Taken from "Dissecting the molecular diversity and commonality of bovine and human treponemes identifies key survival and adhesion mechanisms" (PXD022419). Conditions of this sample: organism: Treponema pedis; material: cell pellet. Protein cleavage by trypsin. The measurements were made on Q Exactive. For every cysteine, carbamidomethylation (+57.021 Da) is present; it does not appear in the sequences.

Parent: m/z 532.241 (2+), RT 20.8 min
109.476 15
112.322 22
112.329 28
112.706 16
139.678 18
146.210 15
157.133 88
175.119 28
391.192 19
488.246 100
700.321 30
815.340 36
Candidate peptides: {"ALDM[Oxidation]EPSER": "90%"}
Molecular formula: C42H70N12O18S
Theoretical neutral mass: 1062.4652 Da
Cleavages seen: 3 of 8
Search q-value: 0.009
Assigned peaks: y1 175.119; y3 391.192; y4 488.246; y6-64 700.321; a2 157.133